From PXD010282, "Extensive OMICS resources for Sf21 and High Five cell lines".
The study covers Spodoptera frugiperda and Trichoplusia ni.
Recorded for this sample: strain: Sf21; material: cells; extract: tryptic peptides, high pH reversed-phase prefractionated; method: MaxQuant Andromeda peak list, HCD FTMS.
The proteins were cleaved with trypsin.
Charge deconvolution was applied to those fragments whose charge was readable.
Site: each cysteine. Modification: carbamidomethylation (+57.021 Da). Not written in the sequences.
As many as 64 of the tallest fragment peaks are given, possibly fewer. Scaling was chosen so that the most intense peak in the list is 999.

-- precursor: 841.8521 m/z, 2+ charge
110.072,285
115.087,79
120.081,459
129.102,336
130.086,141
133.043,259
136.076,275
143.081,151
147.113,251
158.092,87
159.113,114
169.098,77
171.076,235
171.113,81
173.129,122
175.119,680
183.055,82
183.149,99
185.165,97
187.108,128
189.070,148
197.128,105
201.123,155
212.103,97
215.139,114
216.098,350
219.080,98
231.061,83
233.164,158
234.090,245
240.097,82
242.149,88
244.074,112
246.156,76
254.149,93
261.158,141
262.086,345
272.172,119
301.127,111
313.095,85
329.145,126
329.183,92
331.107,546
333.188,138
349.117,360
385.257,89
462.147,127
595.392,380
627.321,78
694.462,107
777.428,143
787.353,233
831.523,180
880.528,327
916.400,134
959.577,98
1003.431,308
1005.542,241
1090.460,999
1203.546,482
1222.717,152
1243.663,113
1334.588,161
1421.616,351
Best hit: CTSMLSSECFFSAR (confident)
Error: -0.1 ppm; Share of listed intensity explained: 51%; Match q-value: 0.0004; Measured neutral mass: 1681.690 Da
Labelled peaks: immonium F at 120.081; a1 at 133.043; y1-NH3 at 158.092; internal LS-CO at 173.129; y1 at 175.119; internal LS at 201.123; internal SM at 219.080; a2 at 234.090; b2-H2O at 244.074; y2 at 246.156; b2 at 262.086; b3-H2O at 331.107; y3 at 333.188; b3 at 349.117; b4-H2O at 462.147; y5 at 627.321; y6 at 787.353; y7 at 916.400; y8 at 1003.431; y9 at 1090.460; y10 at 1203.546; y11 at 1334.588; y12 at 1421.616